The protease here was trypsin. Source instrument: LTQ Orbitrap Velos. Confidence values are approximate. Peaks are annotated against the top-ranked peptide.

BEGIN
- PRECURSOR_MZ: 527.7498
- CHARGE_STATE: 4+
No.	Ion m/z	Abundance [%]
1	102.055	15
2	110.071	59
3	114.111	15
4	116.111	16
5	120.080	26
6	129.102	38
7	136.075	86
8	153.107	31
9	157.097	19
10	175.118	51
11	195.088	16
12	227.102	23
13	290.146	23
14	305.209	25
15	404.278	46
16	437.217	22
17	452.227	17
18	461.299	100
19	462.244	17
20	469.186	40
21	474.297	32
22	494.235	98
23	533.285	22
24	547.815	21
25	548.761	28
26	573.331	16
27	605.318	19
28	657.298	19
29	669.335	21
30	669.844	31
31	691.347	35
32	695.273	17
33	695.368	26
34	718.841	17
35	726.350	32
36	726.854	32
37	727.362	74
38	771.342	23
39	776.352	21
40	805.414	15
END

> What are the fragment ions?
| m/z | ion |
|---|---|
| 494.235 | y4+ |
| 136.075 | immonium Y |
| 110.071 | immonium H |
| 175.118 | y1+ |
| 726.854 | b12++ M+1 |
| 726.350 | b12++ |
| 548.761 | b9++ |
| 120.080 | immonium F |
| 290.146 | y2+ |
| 771.342 | y6+ |
| 437.217 | y3+ |
| 669.335 | b11++ |
| 657.298 | y5+ |
| 452.227 | b4+ |
| 102.055 | immonium E |

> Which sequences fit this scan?
KGHEPLC[Carbamidomethyl]HHIQNYGFDR (prob. 0.99)

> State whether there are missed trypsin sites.
Cleavage was missed after K1, for a total of 1.

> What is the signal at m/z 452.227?
The identity of the m/z 452.227 peak is b4+: the first 4 residues (KGHE), charge 1+.